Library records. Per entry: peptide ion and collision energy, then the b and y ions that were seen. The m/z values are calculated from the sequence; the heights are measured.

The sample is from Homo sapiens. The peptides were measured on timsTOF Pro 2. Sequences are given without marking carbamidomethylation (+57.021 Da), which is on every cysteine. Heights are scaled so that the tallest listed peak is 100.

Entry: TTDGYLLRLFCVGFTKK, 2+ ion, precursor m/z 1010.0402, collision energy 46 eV
376.255   73 [y3+]
580.345   100 [y5+]
651.298   65 [b6+]
679.414   54 [y6+]
839.444   25 [y7+]
986.513   40 [y8+]
1180.636   71 [b10+]
1439.735   22 [b12+]

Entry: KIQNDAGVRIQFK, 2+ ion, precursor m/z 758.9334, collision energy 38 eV
294.181   69 [y2+]
422.240   97 [y3+]
535.324   100 [y4+]
599.315   29 [b5+]
691.425   74 [y5+]
790.493   43 [y6+]
826.442   67 [b8+]
847.515   44 [y7+]
918.552   29 [y8+]
982.543   93 [b9+]
1033.579   19 [y9+]
1095.627   28 [b10+]
1147.622   77 [y10+]
1223.686   8 [b11+]
1275.680   53 [y11+]
1388.765   39 [y12+]

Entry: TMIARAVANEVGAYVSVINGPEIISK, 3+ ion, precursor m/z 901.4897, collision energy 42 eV
347.229   61 [y3+]
460.313   47 [y4+]
485.782   39 [y9++]
529.277   71 [b10++]
578.811   60 [b11++]
589.356   50 [y5+]
607.322   63 [b12++]
628.366   39 [y12++]
642.840   25 [b13++]
644.355   36 [b6+]
686.408   46 [y6+]
724.372   42 [b14++]
743.423   45 [b7+]
743.430   16 [y7+]
745.417   77 [y14++]
773.906   64 [b15++]
773.927   60 [y15++]
814.460   59 [b8+]
817.422   100 [b16++]
823.462   64 [y16++]
857.473   70 [y8+]
866.956   72 [b17++]
928.503   46 [b9+]
970.557   79 [y9+]
980.523   73 [y19++]
1009.030   50 [b20++]
1057.546   27 [b10+]
1057.557   32 [b21++]
1069.625   63 [y10+]
1122.078   56 [b22++]
1156.614   28 [b11+]
1156.657   69 [y11+]
1178.620   58 [b23++]
1213.636   60 [b12+]
1235.687   73 [y24++]
1255.726   6 [y12+]
1284.673   52 [b13+]
1418.789   33 [y13+]
1447.736   23 [b14+]

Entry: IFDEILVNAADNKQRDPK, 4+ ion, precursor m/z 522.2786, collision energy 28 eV
244.166   58 [y2+]
376.187   70 [b3+]
386.227   67 [y6++]
443.249   100 [y7++]
505.229   42 [b4+]
536.281   72 [y9++]
571.799   97 [y10++]
618.313   60 [b5+]
628.821   85 [y11++]
643.352   57 [y5+]
678.355   86 [y12++]
731.397   74 [b6+]
734.897   59 [y13++]
771.447   41 [y6+]
791.439   77 [y14++]
885.490   43 [y7+]
913.474   88 [y16++]
1000.517   18 [y8+]
1256.634   48 [y11+]

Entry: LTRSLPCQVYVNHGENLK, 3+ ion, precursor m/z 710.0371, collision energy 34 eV
371.240   81 [b3+]
414.723   56 [b7++]
455.741   47 [y8++]
458.272   54 [b4+]
478.753   81 [b8++]
537.272   40 [y9++]
560.304   37 [y5+]
571.356   71 [b5+]
609.819   77 [b10++]
697.363   39 [y6+]
811.406   13 [y7+]
813.414   47 [b14++]
828.440   50 [b7+]
877.936   100 [b15++]
910.474   29 [y8+]
934.957   62 [b16++]
956.498   33 [b8+]
957.486   52 [y16++]
991.499   61 [b17++]
1055.567   62 [b9+]
1073.537   35 [y9+]
1172.606   47 [y10+]

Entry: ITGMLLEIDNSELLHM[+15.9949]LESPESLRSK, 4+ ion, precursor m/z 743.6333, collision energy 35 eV
215.139   74 [b2+]
272.160   52 [b3+]
390.246   67 [y3+]
403.201   44 [b4+]
408.732   61 [y7++]
516.285   51 [b5+]
590.362   35 [y5+]
629.369   31 [b6+]
646.829   66 [y11++]
715.359   63 [y12++]
719.405   22 [y6+]
758.412   60 [b7+]
816.457   28 [y7+]
828.443   100 [y14++]
840.437   20 [b15++]
871.496   37 [b8+]
892.964   59 [y15++]
903.489   40 [y8+]
936.480   52 [y16++]
993.502   30 [y17++]
1032.532   27 [y9+]
1051.015   37 [y18++]
1100.566   46 [b10+]
1107.557   23 [y19++]
1172.078   58 [y20++]
1228.620   50 [y21++]
1285.162   37 [y22++]
1542.808   31 [b14+]

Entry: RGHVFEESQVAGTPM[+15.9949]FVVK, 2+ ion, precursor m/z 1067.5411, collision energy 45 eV
450.257   100 [b4+]
736.406   72 [y6+]
837.454   83 [y7+]
894.475   41 [y8+]
1070.501   29 [b9+]
1240.607   22 [b11+]
1398.676   8 [b13+]

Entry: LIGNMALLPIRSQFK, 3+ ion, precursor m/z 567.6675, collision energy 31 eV
227.175   15 [b2+]
294.181   9 [y2+]
398.240   12 [b4+]
422.240   13 [y3+]
438.259   51 [y7++]
494.801   11 [y8++]
509.272   25 [y4+]
529.280   11 [b5+]
551.343   16 [y9++]
586.861   20 [y10++]
600.317   26 [b6+]
652.381   23 [y11++]
665.373   10 [y5+]
709.403   10 [y12++]
713.401   15 [b7+]
737.914   58 [y13++]
777.945   13 [b14++]
778.457   7 [y6+]
794.456   29 [y14++]
875.510   100 [y7+]
988.594   31 [y8+]
1101.678   20 [y9+]
1172.715   14 [y10+]
1303.755   5 [y11+]